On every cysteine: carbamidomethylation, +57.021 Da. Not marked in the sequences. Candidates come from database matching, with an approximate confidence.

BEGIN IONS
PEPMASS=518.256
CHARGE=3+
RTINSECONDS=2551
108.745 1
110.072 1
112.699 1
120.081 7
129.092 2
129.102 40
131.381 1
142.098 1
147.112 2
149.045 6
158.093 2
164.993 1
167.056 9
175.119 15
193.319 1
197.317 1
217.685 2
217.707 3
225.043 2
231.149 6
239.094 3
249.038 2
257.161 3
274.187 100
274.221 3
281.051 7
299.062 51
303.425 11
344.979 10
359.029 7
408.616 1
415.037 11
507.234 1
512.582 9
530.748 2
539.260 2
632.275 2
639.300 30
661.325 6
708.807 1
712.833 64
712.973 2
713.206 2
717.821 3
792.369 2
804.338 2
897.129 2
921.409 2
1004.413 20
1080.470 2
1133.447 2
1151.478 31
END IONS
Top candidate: KFAEREMGTNDVR (0.99)
PTMs: none; Formula: C64H105N21O22S; Theoretical neutral mass: 1551.7464 Da; Bonds covered: 8 of 12; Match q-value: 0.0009; Protein's organism: Drosophila virilis; Measured neutral mass: 1551.746 Da; Residues whose order the peaks leave open: A3-E4, G8-D11
Annotated peaks: 274.187 (y2), 712.833 (y12²⁺), 639.300 (y11²⁺), 175.119 (y1), 512.582 (prec-NH3³⁺), 120.081 (imm. F), 661.325 (y6), 257.161 (y2-NH3), 792.369 (y7), 921.409 (y8), 539.260 (y9²⁺), 158.093 (y1-NH3), 530.748 (y9-NH3²⁺)

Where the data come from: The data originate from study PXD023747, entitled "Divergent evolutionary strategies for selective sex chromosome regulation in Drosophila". The biological source of the sample is Drosophila virilis. Experimental condition: treatment: FLAG-only control pull-down; extract: anti-FLAG affinity purification, on-bead tryptic digest. Peptides were produced with trypsin as the protease. Acquired on Q Exactive HF with HCD.